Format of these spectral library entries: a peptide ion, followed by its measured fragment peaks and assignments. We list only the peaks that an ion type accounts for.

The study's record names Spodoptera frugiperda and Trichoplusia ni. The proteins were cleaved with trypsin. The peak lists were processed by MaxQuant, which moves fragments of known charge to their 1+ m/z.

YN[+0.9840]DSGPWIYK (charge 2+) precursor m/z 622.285
129.103 4 y_1-H2O
130.087 3 y_1-NH3
136.076 100 imm. Y
147.113 10 y_1
185.055 2 internal DS-H2O
203.065 1 internal DS
231.061 2 internal N[+0.9840]D
256.145 3 internal PW-CO
262.071 3 b_2-NH3
279.098 8 b_2
284.140 6 internal PW
292.166 2 y_2-H2O
310.176 20 y_2
318.092 2 internal N[+0.9840]DS
341.161 4 internal GPW
375.114 1 internal N[+0.9840]DSG
394.124 7 b_3
397.223 3 internal PWI
423.261 8 y_3
428.193 5 internal SGPW
454.248 1 internal GPWI
609.341 2 y_4
706.394 11 y_5
763.415 16 y_6
793.318 2 a_7
803.301 2 b_7-H2O
821.315 2 b_7
850.448 31 y_7
906.403 3 a_8
916.388 1 b_8-H2O
934.391 4 b_8
965.476 19 y_8
1062.491 4 y_9-H2O
1063.479 4 y_9-NH3
1080.501 80 y_9
Chance of being right: 99%